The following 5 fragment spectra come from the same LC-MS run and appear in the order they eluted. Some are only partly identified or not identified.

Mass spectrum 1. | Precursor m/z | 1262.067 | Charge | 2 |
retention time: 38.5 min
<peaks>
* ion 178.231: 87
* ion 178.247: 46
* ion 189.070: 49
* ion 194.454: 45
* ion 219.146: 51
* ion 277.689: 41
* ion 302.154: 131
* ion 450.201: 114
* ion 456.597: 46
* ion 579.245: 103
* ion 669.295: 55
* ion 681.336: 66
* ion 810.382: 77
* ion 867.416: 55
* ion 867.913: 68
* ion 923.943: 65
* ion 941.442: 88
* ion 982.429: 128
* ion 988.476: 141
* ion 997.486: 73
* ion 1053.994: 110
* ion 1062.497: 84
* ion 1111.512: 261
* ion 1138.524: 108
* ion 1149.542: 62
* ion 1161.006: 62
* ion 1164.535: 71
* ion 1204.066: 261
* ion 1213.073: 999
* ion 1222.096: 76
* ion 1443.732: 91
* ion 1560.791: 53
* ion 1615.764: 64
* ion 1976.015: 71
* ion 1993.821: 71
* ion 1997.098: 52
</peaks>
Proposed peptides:
1) GMIIEHEGDRPAS(ph)KTEIEMDGK, probability 0.60
2) GMIIEHEGDRPASKT(ph)EIEMDGK, probability 0.40
Interpreted peaks under the best match:
<peaks>
* ion 178.231: 87 (unknown)
* ion 178.247: 46 (unknown)
* ion 189.070: 49 (b2)
* ion 194.454: 45 (unknown)
* ion 219.146: 51 (unknown)
* ion 277.689: 41 (unknown)
* ion 302.154: 131 (b3)
* ion 450.201: 114 (y4)
* ion 456.597: 46 (unknown)
* ion 579.245: 103 (y5)
* ion 669.295: 55 (unknown)
* ion 681.336: 66 (b6)
* ion 810.382: 77 (b7)
* ion 867.416: 55 (b8)
* ion 867.913: 68 (unknown)
* ion 923.943: 65 (unknown)
* ion 941.442: 88 (y17-98^2)
* ion 982.429: 128 (b9)
* ion 988.476: 141 (b18-98^2)
* ion 997.486: 73 (unknown)
* ion 1053.994: 110 (b19-98^2)
* ion 1062.497: 84 (y19-98^2)
* ion 1111.512: 261 (y19^2)
* ion 1138.524: 108 (b10)
* ion 1149.542: 62 (unknown)
* ion 1161.006: 62 (unknown)
* ion 1164.535: 71 (unknown)
* ion 1204.066: 261 (unknown)
* ion 1213.073: 999 (precursor-98^2)
* ion 1222.096: 76 (unknown)
* ion 1443.732: 91 (y13-98)
* ion 1560.791: 53 (unknown)
* ion 1615.764: 64 (y15-98)
* ion 1976.015: 71 (unknown)
* ion 1993.821: 71 (unknown)
* ion 1997.098: 52 (unknown)
</peaks>

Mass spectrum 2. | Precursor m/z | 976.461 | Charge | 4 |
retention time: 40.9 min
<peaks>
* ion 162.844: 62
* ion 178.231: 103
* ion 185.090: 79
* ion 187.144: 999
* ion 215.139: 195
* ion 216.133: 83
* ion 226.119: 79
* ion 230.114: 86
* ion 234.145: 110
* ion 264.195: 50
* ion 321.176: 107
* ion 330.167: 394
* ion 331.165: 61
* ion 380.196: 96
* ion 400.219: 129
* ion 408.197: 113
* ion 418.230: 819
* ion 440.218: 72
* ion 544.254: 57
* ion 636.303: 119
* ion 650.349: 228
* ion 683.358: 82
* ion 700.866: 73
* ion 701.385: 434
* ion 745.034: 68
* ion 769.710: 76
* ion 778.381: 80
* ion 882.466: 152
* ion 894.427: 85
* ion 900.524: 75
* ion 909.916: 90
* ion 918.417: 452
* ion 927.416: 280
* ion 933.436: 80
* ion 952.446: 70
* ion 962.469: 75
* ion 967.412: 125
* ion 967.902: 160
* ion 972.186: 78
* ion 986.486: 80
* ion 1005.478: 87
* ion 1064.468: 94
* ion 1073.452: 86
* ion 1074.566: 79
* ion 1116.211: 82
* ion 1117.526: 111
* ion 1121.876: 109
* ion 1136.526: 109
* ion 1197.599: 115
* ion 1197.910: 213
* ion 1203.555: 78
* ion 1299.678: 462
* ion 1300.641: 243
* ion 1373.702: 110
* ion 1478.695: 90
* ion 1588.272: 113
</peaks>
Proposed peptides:
1) TIDLGAAAHYTGDKAS(ph)PDQNASTHTPQSSAKPSVPSSK, probability 0.60
2) TIDLGAAAHYTGDKASPDQNAS(ph)THTPQSSAKPSVPSSK, probability 0.10
3) TIDLGAAAHYT(ph)GDKASPDQNASTHTPQSSAKPSVPSSK, probability 0.10
4) TIDLGAAAHY(ph)TGDKASPDQNASTHTPQSSAKPSVPSSK, probability 0.05
Interpreted peaks under the best match:
<peaks>
* ion 162.844: 62 (unknown)
* ion 178.231: 103 (unknown)
* ion 185.090: 79 (int(PS))
* ion 187.144: 999 (a2)
* ion 215.139: 195 (b2)
* ion 216.133: 83 (y2-18)
* ion 226.119: 79 (int(PQ))
* ion 230.114: 86 (unknown)
* ion 234.145: 110 (y2)
* ion 264.195: 50 (unknown)
* ion 321.176: 107 (y3)
* ion 330.167: 394 (b3)
* ion 331.165: 61 (unknown)
* ion 380.196: 96 (unknown)
* ion 400.219: 129 (y4-18)
* ion 408.197: 113 (unknown)
* ion 418.230: 819 (y4)
* ion 440.218: 72 (unknown)
* ion 544.254: 57 (unknown)
* ion 636.303: 119 (unknown)
* ion 650.349: 228 (y13^2)
* ion 683.358: 82 (unknown)
* ion 700.866: 73 (y14^2)
* ion 701.385: 434 (y7)
* ion 745.034: 68 (unknown)
* ion 769.710: 76 (unknown)
* ion 778.381: 80 (unknown)
* ion 882.466: 152 (unknown)
* ion 894.427: 85 (unknown)
* ion 900.524: 75 (y9)
* ion 909.916: 90 (unknown)
* ion 918.417: 452 (unknown)
* ion 927.416: 280 (unknown)
* ion 933.436: 80 (unknown)
* ion 952.446: 70 (unknown)
* ion 962.469: 75 (unknown)
* ion 967.412: 125 (unknown)
* ion 967.902: 160 (unknown)
* ion 972.186: 78 (unknown)
* ion 986.486: 80 (unknown)
* ion 1005.478: 87 (unknown)
* ion 1064.468: 94 (unknown)
* ion 1073.452: 86 (unknown)
* ion 1074.566: 79 (y11)
* ion 1116.211: 82 (unknown)
* ion 1117.526: 111 (y22-17^2)
* ion 1121.876: 109 (unknown)
* ion 1136.526: 109 (unknown)
* ion 1197.599: 115 (unknown)
* ion 1197.910: 213 (unknown)
* ion 1203.555: 78 (unknown)
* ion 1299.678: 462 (y13)
* ion 1300.641: 243 (unknown)
* ion 1373.702: 110 (unknown)
* ion 1478.695: 90 (unknown)
* ion 1588.272: 113 (unknown)
</peaks>

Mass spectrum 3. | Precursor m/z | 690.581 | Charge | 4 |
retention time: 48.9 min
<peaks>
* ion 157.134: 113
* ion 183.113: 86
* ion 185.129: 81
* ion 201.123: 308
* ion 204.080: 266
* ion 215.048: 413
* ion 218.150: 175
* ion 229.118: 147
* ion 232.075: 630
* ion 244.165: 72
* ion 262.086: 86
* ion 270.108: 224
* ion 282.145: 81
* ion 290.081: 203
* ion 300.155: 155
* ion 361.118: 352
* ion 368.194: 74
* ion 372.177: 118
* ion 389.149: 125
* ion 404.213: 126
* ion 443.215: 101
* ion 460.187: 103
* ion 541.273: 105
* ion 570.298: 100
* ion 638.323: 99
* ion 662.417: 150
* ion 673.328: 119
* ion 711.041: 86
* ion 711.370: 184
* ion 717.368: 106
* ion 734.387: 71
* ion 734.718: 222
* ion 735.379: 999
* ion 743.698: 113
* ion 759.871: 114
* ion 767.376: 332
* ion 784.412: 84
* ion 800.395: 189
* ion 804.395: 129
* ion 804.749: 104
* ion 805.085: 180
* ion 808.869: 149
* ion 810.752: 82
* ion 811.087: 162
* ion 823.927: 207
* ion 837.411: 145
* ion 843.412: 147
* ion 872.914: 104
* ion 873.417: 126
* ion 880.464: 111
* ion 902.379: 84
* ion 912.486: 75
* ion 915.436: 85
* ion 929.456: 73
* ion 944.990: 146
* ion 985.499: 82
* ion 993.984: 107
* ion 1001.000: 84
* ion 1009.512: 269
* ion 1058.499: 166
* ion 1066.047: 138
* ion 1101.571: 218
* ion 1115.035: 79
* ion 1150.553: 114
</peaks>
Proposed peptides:
1) AC(cam)EVALEEIKVETEKQS(ph)PPHGEAK, probability 0.98
Bonds covered: 14 of 23 | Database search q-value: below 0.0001
Interpreted peaks:
<peaks>
* ion 157.134: 113 (int(AL-28))
* ion 183.113: 86 (unknown)
* ion 185.129: 81 (int(AL))
* ion 201.123: 308 (y2-17)
* ion 204.080: 266 (a2)
* ion 215.048: 413 (unknown)
* ion 218.150: 175 (y2)
* ion 229.118: 147 (int(EV))
* ion 232.075: 630 (b2)
* ion 244.165: 72 (unknown)
* ion 262.086: 86 (int(C(cam)E-28))
* ion 270.108: 224 (unknown)
* ion 282.145: 81 (int(EVA-18))
* ion 290.081: 203 (int(C(cam)E))
* ion 300.155: 155 (int(EVA))
* ion 361.118: 352 (b3)
* ion 368.194: 74 (y7^2)
* ion 372.177: 118 (int(LEE))
* ion 389.149: 125 (int(C(cam)EV))
* ion 404.213: 126 (y4)
* ion 443.215: 101 (int(ALEE))
* ion 460.187: 103 (b4)
* ion 541.273: 105 (y5)
* ion 570.298: 100 (unknown)
* ion 638.323: 99 (y6)
* ion 662.417: 150 (unknown)
* ion 673.328: 119 (unknown)
* ion 711.041: 86 (unknown)
* ion 711.370: 184 (unknown)
* ion 717.368: 106 (y7-18)
* ion 734.387: 71 (unknown)
* ion 734.718: 222 (unknown)
* ion 735.379: 999 (y7)
* ion 743.698: 113 (y19^3)
* ion 759.871: 114 (unknown)
* ion 767.376: 332 (y20^3)
* ion 784.412: 84 (unknown)
* ion 800.395: 189 (y21^3)
* ion 804.395: 129 (y8-98)
* ion 804.749: 104 (unknown)
* ion 805.085: 180 (unknown)
* ion 808.869: 149 (y14^2)
* ion 810.752: 82 (unknown)
* ion 811.087: 162 (unknown)
* ion 823.927: 207 (y15-98^2)
* ion 837.411: 145 (unknown)
* ion 843.412: 147 (y22^3)
* ion 872.914: 104 (y15^2)
* ion 873.417: 126 (y15^2 13C)
* ion 880.464: 111 (y16-98^2)
* ion 902.379: 84 (unknown)
* ion 912.486: 75 (unknown)
* ion 915.436: 85 (unknown)
* ion 929.456: 73 (b16^2)
* ion 944.990: 146 (y17-98^2)
* ion 985.499: 82 (unknown)
* ion 993.984: 107 (y17^2)
* ion 1001.000: 84 (unknown)
* ion 1009.512: 269 (y18-98^2)
* ion 1058.499: 166 (y18^2)
* ion 1066.047: 138 (y19-98^2)
* ion 1101.571: 218 (y20-98^2)
* ion 1115.035: 79 (y19^2)
* ion 1150.553: 114 (y20^2)
</peaks>

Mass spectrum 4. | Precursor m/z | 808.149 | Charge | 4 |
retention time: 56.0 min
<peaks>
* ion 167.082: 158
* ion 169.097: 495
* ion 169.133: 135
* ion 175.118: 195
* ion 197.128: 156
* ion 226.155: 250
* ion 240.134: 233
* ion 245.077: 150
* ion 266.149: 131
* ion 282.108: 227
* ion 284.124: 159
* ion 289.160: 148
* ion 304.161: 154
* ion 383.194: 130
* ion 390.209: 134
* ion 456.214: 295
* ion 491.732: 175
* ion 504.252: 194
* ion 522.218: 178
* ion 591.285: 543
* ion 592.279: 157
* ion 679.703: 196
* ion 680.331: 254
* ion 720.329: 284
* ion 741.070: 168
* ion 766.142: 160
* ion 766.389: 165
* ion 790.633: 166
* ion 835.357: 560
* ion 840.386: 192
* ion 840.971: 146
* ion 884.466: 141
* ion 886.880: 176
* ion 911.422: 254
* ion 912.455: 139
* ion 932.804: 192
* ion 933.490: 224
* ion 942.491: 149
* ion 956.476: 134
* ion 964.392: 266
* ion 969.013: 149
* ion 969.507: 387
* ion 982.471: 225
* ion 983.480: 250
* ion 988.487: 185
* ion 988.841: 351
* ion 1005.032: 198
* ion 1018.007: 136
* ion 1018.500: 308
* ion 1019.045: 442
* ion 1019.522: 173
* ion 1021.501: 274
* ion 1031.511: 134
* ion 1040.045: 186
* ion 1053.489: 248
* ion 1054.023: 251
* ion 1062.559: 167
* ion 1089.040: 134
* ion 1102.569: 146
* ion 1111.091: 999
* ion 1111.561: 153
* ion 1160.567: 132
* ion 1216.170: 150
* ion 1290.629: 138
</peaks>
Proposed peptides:
1) APPAGGSGSSAAAAAAAGGTEVRPRS(ph)VELGLEER, probability 0.55
2) APPAGGSGSSAAAAAAAGGT(ph)EVRPRSVELGLEER, probability 0.35
Interpreted peaks under the best match:
<peaks>
* ion 167.082: 158 (unknown)
* ion 169.097: 495 (b2)
* ion 169.133: 135 (unknown)
* ion 175.118: 195 (y1)
* ion 197.128: 156 (unknown)
* ion 226.155: 250 (unknown)
* ion 240.134: 233 (unknown)
* ion 245.077: 150 (unknown)
* ion 266.149: 131 (b3)
* ion 282.108: 227 (unknown)
* ion 284.124: 159 (unknown)
* ion 289.160: 148 (unknown)
* ion 304.161: 154 (y2)
* ion 383.194: 130 (unknown)
* ion 390.209: 134 (unknown)
* ion 456.214: 295 (unknown)
* ion 491.732: 175 (unknown)
* ion 504.252: 194 (unknown)
* ion 522.218: 178 (unknown)
* ion 591.285: 543 (unknown)
* ion 592.279: 157 (unknown)
* ion 679.703: 196 (unknown)
* ion 680.331: 254 (unknown)
* ion 720.329: 284 (unknown)
* ion 741.070: 168 (unknown)
* ion 766.142: 160 (unknown)
* ion 766.389: 165 (unknown)
* ion 790.633: 166 (unknown)
* ion 835.357: 560 (unknown)
* ion 840.386: 192 (b11)
* ion 840.971: 146 (unknown)
* ion 884.466: 141 (unknown)
* ion 886.880: 176 (unknown)
* ion 911.422: 254 (b12)
* ion 912.455: 139 (unknown)
* ion 932.804: 192 (unknown)
* ion 933.490: 224 (y17-98^2)
* ion 942.491: 149 (unknown)
* ion 956.476: 134 (unknown)
* ion 964.392: 266 (unknown)
* ion 969.013: 149 (y18-98^2)
* ion 969.507: 387 (unknown)
* ion 982.471: 225 (b13)
* ion 983.480: 250 (b13 13C)
* ion 988.487: 185 (unknown)
* ion 988.841: 351 (unknown)
* ion 1005.032: 198 (unknown)
* ion 1018.007: 136 (y18^2)
* ion 1018.500: 308 (y18^2 13C)
* ion 1019.045: 442 (unknown)
* ion 1019.522: 173 (unknown)
* ion 1021.501: 274 (unknown)
* ion 1031.511: 134 (unknown)
* ion 1040.045: 186 (y20-98^2)
* ion 1053.489: 248 (b14)
* ion 1054.023: 251 (unknown)
* ion 1062.559: 167 (unknown)
* ion 1089.040: 134 (y20^2)
* ion 1102.569: 146 (unknown)
* ion 1111.091: 999 (y22-98^2)
* ion 1111.561: 153 (unknown)
* ion 1160.567: 132 (unknown)
* ion 1216.170: 150 (unknown)
* ion 1290.629: 138 (unknown)
</peaks>

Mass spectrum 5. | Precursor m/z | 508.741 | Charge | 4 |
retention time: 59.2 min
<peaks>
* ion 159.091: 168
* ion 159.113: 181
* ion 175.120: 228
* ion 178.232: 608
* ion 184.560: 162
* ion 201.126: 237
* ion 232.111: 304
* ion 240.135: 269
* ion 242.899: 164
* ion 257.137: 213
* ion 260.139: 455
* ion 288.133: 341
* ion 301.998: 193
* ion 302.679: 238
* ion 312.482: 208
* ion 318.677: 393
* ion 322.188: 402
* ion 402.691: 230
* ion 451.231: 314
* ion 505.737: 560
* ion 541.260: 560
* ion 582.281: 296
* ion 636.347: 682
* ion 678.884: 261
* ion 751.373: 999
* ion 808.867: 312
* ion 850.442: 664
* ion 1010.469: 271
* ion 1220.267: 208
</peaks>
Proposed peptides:
1) TWKEVC(cam)FAC(cam)VDGKEFR, probability 0.99
Bonds covered: 11 of 15 | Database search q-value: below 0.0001
Interpreted peaks:
<peaks>
* ion 159.091: 168 (imm. W)
* ion 159.113: 181 (unknown)
* ion 175.120: 228 (y1)
* ion 178.232: 608 (unknown)
* ion 184.560: 162 (unknown)
* ion 201.126: 237 (unknown)
* ion 232.111: 304 (unknown)
* ion 240.135: 269 (unknown)
* ion 242.899: 164 (unknown)
* ion 257.137: 213 (unknown)
* ion 260.139: 455 (a2)
* ion 288.133: 341 (b2)
* ion 301.998: 193 (unknown)
* ion 302.679: 238 (unknown)
* ion 312.482: 208 (unknown)
* ion 318.677: 393 (y5^2)
* ion 322.188: 402 (y2)
* ion 402.691: 230 (b6^2)
* ion 451.231: 314 (y3)
* ion 505.737: 560 (y8^2)
* ion 541.260: 560 (y9^2)
* ion 582.281: 296 (y14^3)
* ion 636.347: 682 (y5)
* ion 678.884: 261 (unknown)
* ion 751.373: 999 (y6)
* ion 808.867: 312 (y13^2)
* ion 850.442: 664 (y7)
* ion 1010.469: 271 (y8)
* ion 1220.267: 208 (unknown)
</peaks>

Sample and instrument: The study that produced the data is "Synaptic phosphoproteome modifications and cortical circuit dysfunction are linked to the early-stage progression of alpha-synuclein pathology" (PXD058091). Species: Mus musculus. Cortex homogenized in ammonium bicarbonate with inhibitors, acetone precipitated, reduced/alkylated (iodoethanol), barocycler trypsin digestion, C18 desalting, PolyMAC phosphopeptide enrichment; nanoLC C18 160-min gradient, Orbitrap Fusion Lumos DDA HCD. The sample: strain: C57; material: sensorimotor cortex homogenate; treatment: alpha-synuclein preformed fibrils; time: 3 months post-injection; extract: phosphopeptide enrichment (PolyMAC). Peptides were generated by digestion with trypsin. Instrument: Orbitrap Fusion Lumos, HCD.